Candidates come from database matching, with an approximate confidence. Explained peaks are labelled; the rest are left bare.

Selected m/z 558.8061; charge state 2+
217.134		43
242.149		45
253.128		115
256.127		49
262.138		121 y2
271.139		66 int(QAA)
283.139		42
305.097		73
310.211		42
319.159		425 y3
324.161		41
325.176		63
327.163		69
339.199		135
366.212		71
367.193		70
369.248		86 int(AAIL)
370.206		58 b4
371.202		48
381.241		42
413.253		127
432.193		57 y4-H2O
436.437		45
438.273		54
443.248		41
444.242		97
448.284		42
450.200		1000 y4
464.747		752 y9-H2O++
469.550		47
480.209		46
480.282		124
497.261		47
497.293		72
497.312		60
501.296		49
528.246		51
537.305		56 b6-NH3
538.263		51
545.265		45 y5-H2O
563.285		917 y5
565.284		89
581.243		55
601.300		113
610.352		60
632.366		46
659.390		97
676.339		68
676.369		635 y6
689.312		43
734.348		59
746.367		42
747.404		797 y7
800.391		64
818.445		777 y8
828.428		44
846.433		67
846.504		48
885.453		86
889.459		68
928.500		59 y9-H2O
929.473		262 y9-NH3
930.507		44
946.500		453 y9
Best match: AVQAAILMGDK 0.99
Mods: none; Formula: C48H85N13O15S; Precursor mass error: -2.9 ppm; Share of listed intensity explained: 69%; Bonds covered: 8 of 10; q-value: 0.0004; Residues whose order the peaks leave open: A1-V2, D10-K11

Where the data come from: In terms of species, the sample is from Homo sapiens. The sample: strain: FreeStyle 293-F; material: cells; treatment: glucagon (1-29); dose: 1 µM; time: 10 min. enzyme=trypsin.